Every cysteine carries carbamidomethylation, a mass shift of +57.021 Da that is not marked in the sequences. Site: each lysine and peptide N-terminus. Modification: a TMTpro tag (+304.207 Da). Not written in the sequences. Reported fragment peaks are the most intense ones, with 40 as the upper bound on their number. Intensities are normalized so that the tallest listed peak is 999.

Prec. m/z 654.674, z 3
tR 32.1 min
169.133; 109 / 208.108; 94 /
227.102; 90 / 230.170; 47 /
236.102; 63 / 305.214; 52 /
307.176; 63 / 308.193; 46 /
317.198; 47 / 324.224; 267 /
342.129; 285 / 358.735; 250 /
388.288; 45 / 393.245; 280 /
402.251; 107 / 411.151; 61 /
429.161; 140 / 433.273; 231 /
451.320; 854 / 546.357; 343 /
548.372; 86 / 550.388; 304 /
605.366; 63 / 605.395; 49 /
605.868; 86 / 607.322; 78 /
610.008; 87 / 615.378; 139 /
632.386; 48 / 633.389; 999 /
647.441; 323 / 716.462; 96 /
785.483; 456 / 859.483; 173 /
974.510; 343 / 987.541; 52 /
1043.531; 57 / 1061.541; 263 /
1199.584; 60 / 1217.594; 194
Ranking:
  QLSPEDSSS(ph)PVK - near certain
PTMs: phosphorylation on S9 | Chemical formula: C69[13C]14H139N16[15N]4O31P | From protein: Structure-specific endonuclease subunit EME1 (EME1, Q96AY2)
Peak labels: [(227.102, "int(PE)"), (305.214, "tag ion"), (324.224, "y3++"), (342.129, "int(PED)"), (358.735, "y4-H3PO4++"), (402.251, "y5-H3PO4++"), (429.161, "int(SPED)"), (433.273, "b1+"), (451.320, "y1+"), (546.357, "b2+"), (550.388, "y2+"), (605.395, "a3+"), (615.378, "b3-H2O+"), (633.389, "b3+"), (647.441, "y3+"), (716.462, "y4-H3PO4+"), (859.483, "b5+"), (974.510, "b6+"), (1043.531, "b7-H2O+"), (1061.541, "b7+"), (1217.594, "b9-H3PO4+")]

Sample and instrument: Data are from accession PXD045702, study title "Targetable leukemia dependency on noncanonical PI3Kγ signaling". Biological source: Homo sapiens. Sample conditions: extract: phosphopeptide enrichment (Fe-NTA). The enzyme used for digestion was trypsin. Peptides were fragmented with HCD and the spectra were recorded on Orbitrap Fusion Lumos.